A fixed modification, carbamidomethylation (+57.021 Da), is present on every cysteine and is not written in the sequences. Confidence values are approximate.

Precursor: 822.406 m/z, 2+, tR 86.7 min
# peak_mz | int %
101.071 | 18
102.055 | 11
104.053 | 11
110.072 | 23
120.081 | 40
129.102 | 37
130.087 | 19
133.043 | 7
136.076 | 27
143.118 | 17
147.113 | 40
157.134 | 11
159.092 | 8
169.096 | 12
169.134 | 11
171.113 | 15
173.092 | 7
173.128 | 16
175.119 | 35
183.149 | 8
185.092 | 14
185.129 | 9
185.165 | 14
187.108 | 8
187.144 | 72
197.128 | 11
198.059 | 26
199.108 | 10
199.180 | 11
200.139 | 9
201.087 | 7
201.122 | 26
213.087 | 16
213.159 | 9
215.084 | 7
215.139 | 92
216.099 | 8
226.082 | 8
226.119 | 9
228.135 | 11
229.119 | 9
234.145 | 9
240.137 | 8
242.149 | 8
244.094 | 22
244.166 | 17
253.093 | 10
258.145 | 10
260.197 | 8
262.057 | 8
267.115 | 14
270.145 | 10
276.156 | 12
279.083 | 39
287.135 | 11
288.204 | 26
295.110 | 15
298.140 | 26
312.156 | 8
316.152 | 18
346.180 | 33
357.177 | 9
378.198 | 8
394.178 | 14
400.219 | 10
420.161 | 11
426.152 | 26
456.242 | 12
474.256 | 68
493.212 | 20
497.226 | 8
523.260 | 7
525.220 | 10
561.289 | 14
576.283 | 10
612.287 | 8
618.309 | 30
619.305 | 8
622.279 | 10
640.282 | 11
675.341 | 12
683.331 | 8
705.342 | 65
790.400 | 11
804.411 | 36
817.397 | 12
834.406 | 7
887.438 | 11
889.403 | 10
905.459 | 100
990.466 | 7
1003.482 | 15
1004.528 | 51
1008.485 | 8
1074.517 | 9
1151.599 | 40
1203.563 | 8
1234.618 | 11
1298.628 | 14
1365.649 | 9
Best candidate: TLMM(+15.99)FVTVSGSPTEK
Conf.: 0.99
Modified residues: oxidation on M4; Elemental formula: C71H118N16O24S2; Explained intensity: 61%; Bonds covered: 12 of 14; Protein: LRP chaperone MESD (MESD, Q14696); Position in protein: 113-127; Protein's organism: Homo sapiens; Order taken from the database: T1-L2, P12-T13
Peak identities:
| m/z | ion |
|---|---|
| 102.055 | immonium E |
| 104.053 | immonium M |
| 120.081 | immonium F |
| 129.102 | y1-H2O |
| 130.087 | y1-NH3 |
| 147.113 | y1 |
| 169.096 | internal VS-H2O |
| 171.113 | internal PT-CO |
| 173.128 | internal VT-CO |
| 185.092 | internal SP |
| 187.108 | internal VS |
| 187.144 | a2 |
| 197.128 | b2-H2O |
| 199.108 | internal PT |
| 201.122 | internal VT |
| 215.139 | b2 |
| 258.145 | y2-H2O |
| 267.115 | internal M(+15.99)F-CO |
| 276.156 | y2 |
| 279.083 | internal MM(+15.99) |
| 295.110 | internal M(+15.99)F |
| 346.180 | b3 |
| 394.178 | internal M(+15.99)FV |
| 426.152 | internal MM(+15.99)F |
| 456.242 | y4-H2O |
| 474.256 | y4 |
| 493.212 | b4 |
| 525.220 | internal MM(+15.99)FV |
| 561.289 | y5 |
| 576.283 | b5-CH4SO |
| 612.287 | a5 |
| 618.309 | y6 |
| 622.279 | b5-H2O |
| 640.282 | b5 |
| 705.342 | y7 |
| 804.411 | y8 |
| 905.459 | y9 |
| 1004.528 | y10 |
| 1008.485 | b9-H2O |
| 1151.599 | y11 |
| 1298.628 | y12 |

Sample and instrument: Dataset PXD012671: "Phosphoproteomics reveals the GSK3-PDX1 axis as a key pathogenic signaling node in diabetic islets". Species listed for the study: Homo sapiens and Mus musculus. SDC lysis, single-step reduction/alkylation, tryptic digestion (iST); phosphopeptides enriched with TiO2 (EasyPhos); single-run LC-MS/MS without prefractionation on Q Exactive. Conditions of this sample: material: pancreatic islets. Protease: trypsin. The instrument in this experiment was Q Exactive; ions were fragmented by HCD.